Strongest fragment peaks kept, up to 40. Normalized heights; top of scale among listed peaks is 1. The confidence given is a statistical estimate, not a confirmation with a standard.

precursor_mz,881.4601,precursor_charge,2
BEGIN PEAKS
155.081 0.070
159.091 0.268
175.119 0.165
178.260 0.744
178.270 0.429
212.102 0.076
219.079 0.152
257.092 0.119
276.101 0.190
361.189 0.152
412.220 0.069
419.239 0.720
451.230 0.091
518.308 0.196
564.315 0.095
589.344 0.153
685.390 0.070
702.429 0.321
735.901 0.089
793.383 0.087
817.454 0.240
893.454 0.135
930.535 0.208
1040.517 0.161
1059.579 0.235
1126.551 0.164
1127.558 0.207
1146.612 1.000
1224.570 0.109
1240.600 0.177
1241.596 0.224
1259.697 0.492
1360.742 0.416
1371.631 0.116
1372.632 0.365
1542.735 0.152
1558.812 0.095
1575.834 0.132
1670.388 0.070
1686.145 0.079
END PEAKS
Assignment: WSQTLSELDLAVPFR, probability 99%
PTMs: none
Monoisotopic mass: 1760.9097 Da
Error: -2.3 ppm
Backbone bonds with an ion: 12 of 14
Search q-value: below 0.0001
Neutral mass: 1760.906 Da
Order not shown by the fragments: S2-Q3, P13-F14
Marked peaks:
159.091  imm. W
175.119  y1
419.239  y3
518.308  y4
589.344  y5
702.429  y6
735.901  y13-H2O^2
817.454  y7
930.535  y8
1059.579  y9
1146.612  y10
1259.697  y11
1360.742  y12
1558.812  y14-NH3
1575.834  y14

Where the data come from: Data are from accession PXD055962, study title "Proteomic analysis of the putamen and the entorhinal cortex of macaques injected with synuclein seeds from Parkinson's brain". enzyme=trypsin. Spectra from Orbitrap Fusion Lumos, fragmentation method HCD.